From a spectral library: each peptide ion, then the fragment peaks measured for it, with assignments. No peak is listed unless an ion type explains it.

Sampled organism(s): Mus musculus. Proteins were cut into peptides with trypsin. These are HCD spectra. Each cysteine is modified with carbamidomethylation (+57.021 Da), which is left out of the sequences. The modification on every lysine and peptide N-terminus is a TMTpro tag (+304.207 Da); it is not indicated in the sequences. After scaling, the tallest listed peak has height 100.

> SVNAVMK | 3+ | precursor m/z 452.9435
214.119 2 internal VN
291.684 4 y2²⁺
305.214 5 whole tag
392.247 18 b1
451.320 57 y1
463.321 2 a2
473.305 2 b2-H2O
491.315 21 b2
564.349 1 y2-H2O
577.363 4 a3
582.360 100 y2
587.348 1 b3-H2O
605.357 82 b3
648.400 14 a4
658.384 2 b4-H2O
676.394 90 b4
681.429 8 y3
747.469 3 a5
752.466 2 y4
758.437 2 b5-NH3
775.463 13 b5
Match probability: 99%

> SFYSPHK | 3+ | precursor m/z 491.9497
120.081 6 F immonium
136.076 58 Y immonium
207.124 13 internal PH-CO
235.119 24 internal PH
294.693 74 y2²⁺
305.214 12 whole tag
343.220 72 y3²⁺
386.736 7 y4²⁺
392.247 17 b1
451.320 97 y1
485.947 20 precursor-H2O³⁺
511.320 7 a2
512.265 9 b6²⁺
521.305 6 b2-H2O
539.315 60 b2
541.802 3 y6²⁺
570.368 3 y2-H2O
588.379 61 y2
674.384 16 a3
685.432 51 y3
702.378 65 b3
761.416 16 a4
771.400 34 b4-H2O
772.464 10 y4
789.410 100 b4
886.466 3 b5
935.528 5 y5
1023.523 6 b6
Match probability: 99%

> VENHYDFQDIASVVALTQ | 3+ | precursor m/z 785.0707
110.071 5 H immonium
136.076 4 Y immonium
147.076 43 y1
171.113 2 internal VA
215.139 5 internal LT
230.114 8 y2-H2O
231.098 8 y2-NH3
248.124 50 y2
286.176 5 internal SVV
343.198 7 y3-H2O
361.208 4 y3
385.244 2 internal VALT
392.717 6 b4²⁺
404.284 3 b1
414.235 5 y4-H2O
474.250 3 b5²⁺
531.763 15 b6²⁺
533.326 2 b2
605.297 6 b7²⁺
647.369 7 b3
669.326 14 b8²⁺
717.833 3 b9-H2O²⁺
718.329 5 b9-NH3²⁺
726.840 100 b9²⁺
774.376 2 b10-H2O²⁺
774.870 2 b10-NH3²⁺
783.382 50 b10²⁺
810.389 4 b11-NH3²⁺
818.900 43 b11²⁺
853.411 99 b12-H2O²⁺
862.416 29 b12²⁺
902.945 42 b13-H2O²⁺
911.951 6 b13²⁺
947.492 4 b5
961.485 8 b14²⁺
997.001 3 b15²⁺
997.505 6 b15²⁺ isotope
1062.517 6 b6
1209.585 3 b7
1452.669 2 b9
Match probability: 99%

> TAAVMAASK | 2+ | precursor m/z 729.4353
305.214 19 whole tag
378.268 9 a1
406.262 42 b1
449.304 5 a2
451.320 37 y1
459.288 5 b2-H2O
477.299 32 b2
520.342 8 a3
538.352 56 y2
548.336 75 b3
609.388 50 y3
619.408 10 a4
647.404 100 b4
680.426 58 y4
720.430 16 precursor-H2O²⁺
750.449 4 a5
778.445 52 b5
811.466 85 y5
849.482 55 b6
892.529 3 y6-H2O
910.534 41 y6
920.518 52 b7
981.572 32 y7
989.539 4 b8-H2O
1007.550 22 b8
1052.608 39 y8
Match probability: 99%

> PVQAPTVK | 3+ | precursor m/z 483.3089
141.102 4 internal AP-CO
169.097 3 internal AP
171.113 23 internal PT-CO
172.108 2 internal QA-CO
173.129 5 internal TV-CO
181.097 16 internal PT-H2O
183.113 5 internal TV-H2O
199.108 21 internal PT
200.103 2 internal QA
201.124 2 internal TV
252.135 4 internal APT-H2O
270.145 3 internal APT
275.698 3 y2²⁺
305.214 31 whole tag
365.743 5 y4-H2O²⁺
374.272 2 a1
374.748 43 y4²⁺
402.268 2 b1
410.267 4 y5²⁺
451.320 88 y1
473.342 14 a2
501.336 93 b2
550.389 60 y2
601.400 8 a3
629.394 100 b3
633.427 6 y3-H2O
651.437 46 y3
672.437 12 a4
683.406 4 b4-NH3
700.431 94 b4
730.480 17 y4-H2O
748.489 79 y4
801.516 3 y5-H2O
819.527 10 y5
880.523 7 b6-H2O
898.534 4 b6
Match probability: 99%

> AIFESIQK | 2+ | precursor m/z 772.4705
305.215 30 whole tag
348.257 20 a1
376.252 100 b1
451.321 68 y1
461.341 11 a2
489.336 77 b2
561.369 6 y2-H2O
562.353 12 y2-NH3
579.379 63 y2
608.409 8 a3
636.404 38 b3
692.463 27 y3
737.453 9 a4
763.467 25 precursor-H2O²⁺
763.959 19 precursor-NH3²⁺
765.447 72 b4
779.495 68 y4
824.486 5 a5
834.469 16 b5-H2O
852.480 55 b5
890.528 6 y5-H2O
908.538 38 y5
937.569 10 a6
947.553 32 b6-H2O
965.563 43 b6
1055.606 78 y6
1065.631 5 a7
1093.622 49 b7
1168.691 49 y7
Match probability: 99%